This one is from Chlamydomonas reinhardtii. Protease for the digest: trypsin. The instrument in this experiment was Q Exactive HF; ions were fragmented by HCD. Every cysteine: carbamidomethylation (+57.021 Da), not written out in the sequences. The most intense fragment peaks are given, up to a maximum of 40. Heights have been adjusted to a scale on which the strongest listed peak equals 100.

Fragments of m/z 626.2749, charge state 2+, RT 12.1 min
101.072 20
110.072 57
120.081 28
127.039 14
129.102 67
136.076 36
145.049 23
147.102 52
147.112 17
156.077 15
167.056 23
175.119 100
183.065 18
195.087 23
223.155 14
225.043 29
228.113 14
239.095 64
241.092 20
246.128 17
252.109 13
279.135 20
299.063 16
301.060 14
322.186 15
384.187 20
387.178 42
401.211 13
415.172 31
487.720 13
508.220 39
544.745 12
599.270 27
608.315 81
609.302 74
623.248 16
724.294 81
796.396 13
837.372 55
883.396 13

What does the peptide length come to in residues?
Residue count: 11.

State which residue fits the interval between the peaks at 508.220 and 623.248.
Observed 115.028, residue mass 115.027, matched to aspartate (D).

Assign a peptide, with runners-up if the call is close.
* YGGHITDSMDR, 99%

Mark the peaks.
175.119 y1, 508.220 y4, 623.248 y5, 724.294 y6, 837.372 y7, 487.720 y8^2+, 544.745 y10^2+, 415.172 b4, 387.178 a4, 252.109 int GGH, 110.072 immonium H, 136.076 immonium Y